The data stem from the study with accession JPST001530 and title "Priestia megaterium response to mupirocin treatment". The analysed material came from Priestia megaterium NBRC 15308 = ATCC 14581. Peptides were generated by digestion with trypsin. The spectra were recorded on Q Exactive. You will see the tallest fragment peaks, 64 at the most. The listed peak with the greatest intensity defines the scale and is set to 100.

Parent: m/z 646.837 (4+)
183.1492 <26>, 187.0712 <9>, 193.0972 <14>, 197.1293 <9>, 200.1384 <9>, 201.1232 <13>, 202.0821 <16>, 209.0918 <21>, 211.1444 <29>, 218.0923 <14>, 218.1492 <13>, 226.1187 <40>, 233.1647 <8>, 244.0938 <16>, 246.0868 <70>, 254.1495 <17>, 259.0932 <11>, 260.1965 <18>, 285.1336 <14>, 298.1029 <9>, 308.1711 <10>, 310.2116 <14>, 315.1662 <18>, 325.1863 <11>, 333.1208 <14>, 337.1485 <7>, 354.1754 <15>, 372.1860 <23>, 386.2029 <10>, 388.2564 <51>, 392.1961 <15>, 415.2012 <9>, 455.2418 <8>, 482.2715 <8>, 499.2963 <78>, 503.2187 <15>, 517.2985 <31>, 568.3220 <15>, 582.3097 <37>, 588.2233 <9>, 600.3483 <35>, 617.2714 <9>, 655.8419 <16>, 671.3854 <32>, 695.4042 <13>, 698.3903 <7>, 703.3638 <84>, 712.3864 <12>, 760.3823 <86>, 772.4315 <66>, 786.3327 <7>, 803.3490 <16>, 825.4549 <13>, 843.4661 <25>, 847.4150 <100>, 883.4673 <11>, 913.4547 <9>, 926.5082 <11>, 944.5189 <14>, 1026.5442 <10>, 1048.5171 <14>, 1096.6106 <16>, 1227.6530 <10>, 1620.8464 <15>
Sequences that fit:
1) NKELEELGIHFIGTGVSGGEEGALK (99%)
Modifications: none; Elemental formula: C113H182N30O39; Calculated monoisotopic mass: 2583.3180 Da; Intensity explained: 47%; Source protein: 6-phosphogluconate dehydrogenase, decarboxylating (gnd, A0A0B6AER6); Taxon: Priestia megaterium; Neutral mass: 2583.319 Da
Fragment assignments:
- int. GE, 187.0712
- int. SGG, 202.0821
- b2-NH3, 226.1187
- int. GGE, 244.0938
- int. EE, 259.0932
- y2, 260.1965
- int. HF, 285.1336
- int. GIH, 308.1711
- y6-NH3^2, 315.1662
- b3-H2O, 354.1754
- b3, 372.1860
- y4, 388.2564
- y9-H2O^2, 415.2012
- int. GIHF, 455.2418
- y5, 517.2985
- b10^2, 582.3097
- b11^2, 655.8419
- y7, 703.3638
- b12^2, 712.3864
- y8, 760.3823
- y9, 847.4150
- b8, 913.4547
- b9, 1026.5442
- b15-H2O, 1620.8464